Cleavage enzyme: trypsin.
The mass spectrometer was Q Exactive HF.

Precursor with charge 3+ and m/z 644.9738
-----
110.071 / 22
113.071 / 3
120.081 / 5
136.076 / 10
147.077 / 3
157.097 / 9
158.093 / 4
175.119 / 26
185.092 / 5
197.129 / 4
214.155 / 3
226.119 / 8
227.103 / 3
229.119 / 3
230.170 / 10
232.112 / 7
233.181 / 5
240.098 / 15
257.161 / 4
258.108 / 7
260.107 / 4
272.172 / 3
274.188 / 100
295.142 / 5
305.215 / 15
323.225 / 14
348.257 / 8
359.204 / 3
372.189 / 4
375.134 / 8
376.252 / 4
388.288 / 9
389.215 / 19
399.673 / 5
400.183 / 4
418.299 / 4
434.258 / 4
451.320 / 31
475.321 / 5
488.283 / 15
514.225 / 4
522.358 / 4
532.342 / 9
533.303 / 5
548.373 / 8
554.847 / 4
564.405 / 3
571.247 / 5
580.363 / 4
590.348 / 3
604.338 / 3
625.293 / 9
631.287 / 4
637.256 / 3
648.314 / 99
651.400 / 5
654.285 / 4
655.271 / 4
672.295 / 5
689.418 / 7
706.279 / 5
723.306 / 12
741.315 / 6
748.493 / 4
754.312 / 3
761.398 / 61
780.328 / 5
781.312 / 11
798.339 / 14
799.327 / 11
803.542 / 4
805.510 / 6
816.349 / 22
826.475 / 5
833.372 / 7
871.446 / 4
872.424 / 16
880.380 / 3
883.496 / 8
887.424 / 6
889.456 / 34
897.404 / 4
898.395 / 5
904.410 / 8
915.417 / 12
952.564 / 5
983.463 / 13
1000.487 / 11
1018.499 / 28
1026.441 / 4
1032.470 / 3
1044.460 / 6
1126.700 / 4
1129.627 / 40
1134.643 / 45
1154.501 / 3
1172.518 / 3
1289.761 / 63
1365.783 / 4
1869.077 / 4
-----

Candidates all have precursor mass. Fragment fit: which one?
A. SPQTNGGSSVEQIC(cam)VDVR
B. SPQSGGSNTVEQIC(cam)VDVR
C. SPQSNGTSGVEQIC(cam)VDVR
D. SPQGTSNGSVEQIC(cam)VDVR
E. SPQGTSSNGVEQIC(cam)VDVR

The answer is C, SPQSNGTSGVEQIC(cam)VDVR.

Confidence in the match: firm, 99%
Labelled peaks: a2 (157.097); y1-NH3 (158.093); y1 (175.119); b2 (185.092); internal PQ (226.119); internal VE (229.119); internal C(cam)V-CO (232.112); internal EQ-H2O (240.098); y2-NH3 (257.161); internal EQ (258.108); internal C(cam)V (260.107); y2 (274.188); b3-H2O (295.142); y3-NH3 (372.189); internal C(cam)VD (375.134); y3 (389.215); b4 (400.183); y4 (488.283); b5 (514.225); b6 (571.247); y5-NH3 (631.287); y5 (648.314); b7-H2O (654.285); b7-NH3 (655.271); b7 (672.295); b8-H2O (741.315); y6 (761.398); b9-H2O (798.339); b9-NH3 (799.327); b9 (816.349); y7-H2O (871.446); y7-NH3 (872.424); a10 (887.424); y7 (889.456); b10-H2O (897.404); b10-NH3 (898.395); b10 (915.417); y8-H2O (1000.487); y8 (1018.499); b11-H2O (1026.441); b11 (1044.460); b12-H2O (1154.501); b12 (1172.518)